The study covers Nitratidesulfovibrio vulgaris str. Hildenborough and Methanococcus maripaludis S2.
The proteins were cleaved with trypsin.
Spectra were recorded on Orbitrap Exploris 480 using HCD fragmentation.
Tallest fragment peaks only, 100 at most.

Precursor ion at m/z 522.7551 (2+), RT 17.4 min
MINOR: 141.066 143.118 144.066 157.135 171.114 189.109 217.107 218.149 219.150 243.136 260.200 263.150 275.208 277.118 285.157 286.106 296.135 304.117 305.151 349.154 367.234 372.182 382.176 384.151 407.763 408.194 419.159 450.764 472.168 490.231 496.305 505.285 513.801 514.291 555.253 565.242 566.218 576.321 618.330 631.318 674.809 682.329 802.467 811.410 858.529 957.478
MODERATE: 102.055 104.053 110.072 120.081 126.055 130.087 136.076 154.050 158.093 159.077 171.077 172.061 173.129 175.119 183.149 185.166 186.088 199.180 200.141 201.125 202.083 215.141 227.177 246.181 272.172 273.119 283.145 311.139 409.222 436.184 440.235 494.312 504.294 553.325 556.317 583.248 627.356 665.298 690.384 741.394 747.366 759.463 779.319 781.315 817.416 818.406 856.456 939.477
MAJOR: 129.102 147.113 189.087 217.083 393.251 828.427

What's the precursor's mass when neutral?
1043.496 Da = 2 × (m/z − 1.00728).

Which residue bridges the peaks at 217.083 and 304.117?
The gap equals 87.034 and corresponds to serine (S), which has a residue mass of 87.032.

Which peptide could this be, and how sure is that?
- SESNAYFVK: 0.99

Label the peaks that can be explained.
[(828.427, "y7"), (189.087, "a2"), (129.102, "y1-18"), (217.083, "b2"), (147.113, "y1"), (393.251, "y3"), (556.317, "y4"), (136.076, "imm(Y)"), (627.356, "y5"), (120.081, "imm(F)"), (741.394, "y6"), (130.087, "y1-17"), (246.181, "y2"), (273.119, "internal-SNA"), (102.055, "imm(E)"), (436.184, "internal-SNAY"), (202.083, "internal-SN"), (781.315, "b7-18"), (311.139, "internal-YF"), (158.093, "internal-NA-28"), (283.145, "internal-YF-28"), (186.088, "internal-NA"), (382.176, "internal-AYF"), (304.117, "b3"), (286.106, "b3-18"), (349.154, "internal-NAY"), (811.410, "y7-17"), (957.478, "y8"), (472.168, "b5-17")]